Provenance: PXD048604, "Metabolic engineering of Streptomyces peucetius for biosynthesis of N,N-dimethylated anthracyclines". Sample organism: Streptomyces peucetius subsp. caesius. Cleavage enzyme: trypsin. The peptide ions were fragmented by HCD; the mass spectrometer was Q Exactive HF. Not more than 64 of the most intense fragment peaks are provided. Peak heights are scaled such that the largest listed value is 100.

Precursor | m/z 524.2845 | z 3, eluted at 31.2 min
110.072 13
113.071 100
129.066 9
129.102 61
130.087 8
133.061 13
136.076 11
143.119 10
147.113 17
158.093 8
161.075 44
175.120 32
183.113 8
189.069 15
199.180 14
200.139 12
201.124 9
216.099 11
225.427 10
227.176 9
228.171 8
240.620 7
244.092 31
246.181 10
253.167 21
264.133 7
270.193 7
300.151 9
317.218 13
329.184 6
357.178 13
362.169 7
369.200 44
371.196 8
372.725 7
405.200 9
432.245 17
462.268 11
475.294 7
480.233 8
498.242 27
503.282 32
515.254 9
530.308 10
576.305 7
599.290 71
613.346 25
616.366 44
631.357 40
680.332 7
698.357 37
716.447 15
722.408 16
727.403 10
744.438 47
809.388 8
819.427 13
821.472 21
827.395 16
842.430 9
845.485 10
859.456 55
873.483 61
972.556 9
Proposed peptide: IRPYTLEVTEGHR (confidence 99%)
PTMs: none
Share of listed intensity explained: 46%
Cleavages seen: 9 of 12
From protein: Ribonuclease J (rnj, A0ABY6IG02)
Taxon: Streptomyces peucetius
Observed mass: 1569.832 Da
Order taken from the database: I1-R2, P3-Y4, G11-H12
Identified fragments:
  175.120 y1
  369.200 y3
  498.242 y4
  599.290 y5
  300.151 y5^2
  698.357 y6
  827.395 y7
  270.193 b2
  530.308 b4
  631.357 b5
  744.438 b6
  372.725 b6^2
  873.483 b7
  972.556 b8
  158.093 y1-17
  480.233 y4-18
  240.620 y4-18^2
  809.388 y7-18
  405.200 y7-18^2
  253.167 b2-17
  613.346 b5-18
  727.403 b6-17
  716.447 a6
  845.485 a7
  183.113 internal VT-18
  201.124 internal VT
  362.169 internal PYT
  110.072 immonium H
  136.076 immonium Y